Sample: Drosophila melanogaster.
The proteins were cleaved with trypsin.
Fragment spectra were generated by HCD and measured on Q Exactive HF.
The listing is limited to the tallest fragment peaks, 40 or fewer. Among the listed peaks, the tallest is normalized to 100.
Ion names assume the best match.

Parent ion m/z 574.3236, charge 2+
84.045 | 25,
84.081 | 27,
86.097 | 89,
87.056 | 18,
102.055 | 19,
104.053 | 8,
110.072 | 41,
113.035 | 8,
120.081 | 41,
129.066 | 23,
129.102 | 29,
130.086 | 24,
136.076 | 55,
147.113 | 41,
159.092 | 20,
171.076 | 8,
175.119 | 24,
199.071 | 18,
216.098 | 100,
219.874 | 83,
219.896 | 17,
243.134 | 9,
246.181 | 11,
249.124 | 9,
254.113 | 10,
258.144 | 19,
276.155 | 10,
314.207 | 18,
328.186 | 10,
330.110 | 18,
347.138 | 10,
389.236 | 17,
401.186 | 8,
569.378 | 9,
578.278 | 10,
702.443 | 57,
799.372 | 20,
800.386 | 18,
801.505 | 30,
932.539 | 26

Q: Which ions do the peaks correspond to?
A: y1 = 147.113; y2 = 276.155; y3 = 389.236; y6 = 702.443; y7 = 801.505; y8 = 932.539; b2 = 216.098; b3 = 347.138; y1-H2O = 129.102; y1-NH3 = 130.086; y2-H2O = 258.144; b2-NH3 = 199.071; b3-NH3 = 330.110; int. LE = 243.134; int. SLL = 314.207; imm(E-H2O) = 84.045; imm(K-NH3) = 84.081; imm(L/I) = 86.097; imm(N) = 87.056; imm(E) = 102.055; imm(M) = 104.053

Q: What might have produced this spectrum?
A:
#1 TNMVSLLLEK | 99%

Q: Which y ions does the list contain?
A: y1, y2, y3, y6, y7 and y8.

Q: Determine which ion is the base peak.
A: The identity of the m/z 216.098 peak is b2: the first 2 residues (TN), charge 1+.